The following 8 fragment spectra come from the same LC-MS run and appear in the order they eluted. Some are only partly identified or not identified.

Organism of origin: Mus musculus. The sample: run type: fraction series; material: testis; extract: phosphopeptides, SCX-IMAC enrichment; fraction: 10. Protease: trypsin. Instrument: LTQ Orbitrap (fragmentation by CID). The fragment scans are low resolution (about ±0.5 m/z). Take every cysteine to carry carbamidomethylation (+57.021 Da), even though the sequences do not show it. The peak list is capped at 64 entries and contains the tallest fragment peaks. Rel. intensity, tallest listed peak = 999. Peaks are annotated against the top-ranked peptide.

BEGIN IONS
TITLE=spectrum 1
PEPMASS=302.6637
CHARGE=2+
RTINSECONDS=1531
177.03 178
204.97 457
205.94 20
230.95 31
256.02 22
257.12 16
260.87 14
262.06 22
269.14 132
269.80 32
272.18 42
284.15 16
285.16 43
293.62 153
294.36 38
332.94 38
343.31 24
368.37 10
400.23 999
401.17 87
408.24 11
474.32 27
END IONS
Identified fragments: no ion series assigned
Assignment: unidentified

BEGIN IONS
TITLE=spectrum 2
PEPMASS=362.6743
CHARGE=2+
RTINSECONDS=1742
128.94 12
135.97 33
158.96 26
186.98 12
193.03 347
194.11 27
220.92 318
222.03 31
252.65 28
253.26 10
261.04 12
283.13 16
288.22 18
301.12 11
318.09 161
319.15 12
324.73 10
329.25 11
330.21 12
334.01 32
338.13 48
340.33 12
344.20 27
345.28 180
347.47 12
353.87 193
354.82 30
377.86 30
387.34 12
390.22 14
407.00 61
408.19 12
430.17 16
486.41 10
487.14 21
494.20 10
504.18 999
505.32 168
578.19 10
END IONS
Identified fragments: no ion series assigned
Assignment: unidentified

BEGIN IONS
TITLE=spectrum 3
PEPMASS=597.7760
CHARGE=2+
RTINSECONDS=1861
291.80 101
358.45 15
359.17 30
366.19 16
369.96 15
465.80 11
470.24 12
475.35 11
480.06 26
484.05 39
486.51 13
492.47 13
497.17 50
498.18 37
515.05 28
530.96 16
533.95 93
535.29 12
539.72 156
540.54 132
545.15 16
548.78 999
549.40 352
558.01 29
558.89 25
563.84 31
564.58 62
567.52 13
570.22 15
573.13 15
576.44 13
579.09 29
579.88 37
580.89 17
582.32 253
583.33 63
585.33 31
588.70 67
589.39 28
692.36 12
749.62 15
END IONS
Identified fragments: 582.32 = y5+, 291.80 = y5++, 359.17 = b4+, 515.05 = b6-H3PO4+, 548.78 = p-H3PO4++, 583.33 = y5+ isotope
Assignment: GGLMSS[Phospho]PPGRR - tentative

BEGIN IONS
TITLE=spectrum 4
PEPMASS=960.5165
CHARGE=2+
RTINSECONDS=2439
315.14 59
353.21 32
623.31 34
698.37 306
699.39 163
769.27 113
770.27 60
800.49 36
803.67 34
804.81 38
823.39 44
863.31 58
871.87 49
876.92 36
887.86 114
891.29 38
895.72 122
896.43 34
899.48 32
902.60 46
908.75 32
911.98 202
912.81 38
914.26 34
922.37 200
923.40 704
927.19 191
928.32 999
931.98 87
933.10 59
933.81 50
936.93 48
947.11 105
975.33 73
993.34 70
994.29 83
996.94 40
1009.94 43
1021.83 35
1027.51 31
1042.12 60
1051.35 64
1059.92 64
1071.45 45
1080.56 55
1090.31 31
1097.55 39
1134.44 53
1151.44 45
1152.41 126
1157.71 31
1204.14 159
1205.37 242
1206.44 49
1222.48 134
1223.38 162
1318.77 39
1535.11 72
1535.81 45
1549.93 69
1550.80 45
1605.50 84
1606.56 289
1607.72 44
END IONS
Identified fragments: no ion series assigned
Assignment: no reliable match

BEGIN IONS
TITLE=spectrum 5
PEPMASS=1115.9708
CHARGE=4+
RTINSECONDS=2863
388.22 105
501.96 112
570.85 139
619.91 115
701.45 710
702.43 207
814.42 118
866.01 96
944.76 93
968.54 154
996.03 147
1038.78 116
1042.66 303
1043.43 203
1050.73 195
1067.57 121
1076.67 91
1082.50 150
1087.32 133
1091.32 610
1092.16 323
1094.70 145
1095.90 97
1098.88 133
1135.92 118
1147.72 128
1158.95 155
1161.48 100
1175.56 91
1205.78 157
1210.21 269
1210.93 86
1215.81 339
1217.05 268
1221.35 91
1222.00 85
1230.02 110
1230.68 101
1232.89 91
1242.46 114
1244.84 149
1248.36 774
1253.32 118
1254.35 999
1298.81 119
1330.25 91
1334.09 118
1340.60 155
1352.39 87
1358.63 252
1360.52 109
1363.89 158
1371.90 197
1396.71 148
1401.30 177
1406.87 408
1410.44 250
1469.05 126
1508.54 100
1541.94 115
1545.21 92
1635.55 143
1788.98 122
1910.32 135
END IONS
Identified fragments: no ion series assigned
Assignment: none found

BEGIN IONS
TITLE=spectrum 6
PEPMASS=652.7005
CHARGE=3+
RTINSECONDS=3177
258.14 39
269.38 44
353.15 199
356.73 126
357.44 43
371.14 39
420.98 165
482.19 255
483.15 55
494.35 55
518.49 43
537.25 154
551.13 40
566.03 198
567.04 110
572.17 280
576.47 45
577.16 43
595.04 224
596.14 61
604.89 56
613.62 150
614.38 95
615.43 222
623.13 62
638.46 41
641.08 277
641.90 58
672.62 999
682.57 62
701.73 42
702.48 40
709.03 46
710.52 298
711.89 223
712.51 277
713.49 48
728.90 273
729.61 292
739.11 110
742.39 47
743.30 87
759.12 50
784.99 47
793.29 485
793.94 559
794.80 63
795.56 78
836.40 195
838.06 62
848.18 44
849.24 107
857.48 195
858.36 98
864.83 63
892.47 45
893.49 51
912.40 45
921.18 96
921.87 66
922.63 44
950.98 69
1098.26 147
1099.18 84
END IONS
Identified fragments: 712.51 = y7+, 356.73 = y7++, 420.98 = y8++, 494.35 = y9++, 551.13 = y10++, 672.62 = y12++, 728.90 = y13++, 793.94 = y14++, 857.48 = y15++, 572.17 = y15+++, 371.14 = b3+, 623.13 = b10++, 353.15 = b3-H2O+, 482.19 = b4-H2O+, 710.52 = b6-NH3+, 615.43 = y6+ or y11++, 483.15 = b4-H2O+ isotope, 713.49 = y7+ isotope
Assignment: ELQELNELFKPVVAAQK - good
Cleavages seen: 8 of 16
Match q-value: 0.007
Organism: Mus musculus

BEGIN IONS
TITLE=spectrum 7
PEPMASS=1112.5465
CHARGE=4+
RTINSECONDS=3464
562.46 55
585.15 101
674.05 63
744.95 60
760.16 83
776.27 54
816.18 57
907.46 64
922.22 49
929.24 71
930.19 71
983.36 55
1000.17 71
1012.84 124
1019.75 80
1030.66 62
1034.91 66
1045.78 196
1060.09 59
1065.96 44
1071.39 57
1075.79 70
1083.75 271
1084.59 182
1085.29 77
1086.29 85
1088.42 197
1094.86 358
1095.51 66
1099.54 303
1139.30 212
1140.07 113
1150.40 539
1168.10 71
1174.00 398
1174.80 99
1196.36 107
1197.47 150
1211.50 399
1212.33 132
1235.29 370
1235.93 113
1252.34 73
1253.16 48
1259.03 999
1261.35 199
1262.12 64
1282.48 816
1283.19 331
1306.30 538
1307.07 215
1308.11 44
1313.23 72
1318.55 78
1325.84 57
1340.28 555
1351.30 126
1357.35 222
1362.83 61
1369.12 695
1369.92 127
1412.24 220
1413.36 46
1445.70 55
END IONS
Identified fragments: no ion series assigned
Assignment: unidentified

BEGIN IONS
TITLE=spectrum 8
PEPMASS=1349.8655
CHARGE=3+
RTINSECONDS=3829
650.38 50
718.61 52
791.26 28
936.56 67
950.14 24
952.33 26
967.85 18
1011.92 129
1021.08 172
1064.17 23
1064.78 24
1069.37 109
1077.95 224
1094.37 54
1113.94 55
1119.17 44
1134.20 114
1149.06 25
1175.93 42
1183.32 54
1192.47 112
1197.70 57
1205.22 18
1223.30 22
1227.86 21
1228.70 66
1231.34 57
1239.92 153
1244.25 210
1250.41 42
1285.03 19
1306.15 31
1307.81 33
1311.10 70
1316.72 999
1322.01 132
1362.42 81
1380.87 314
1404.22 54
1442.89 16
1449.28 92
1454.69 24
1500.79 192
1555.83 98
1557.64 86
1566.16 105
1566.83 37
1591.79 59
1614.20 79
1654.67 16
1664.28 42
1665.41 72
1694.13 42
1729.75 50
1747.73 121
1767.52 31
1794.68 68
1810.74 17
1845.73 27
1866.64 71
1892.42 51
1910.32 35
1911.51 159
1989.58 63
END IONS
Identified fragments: no ion series assigned
Assignment: unassigned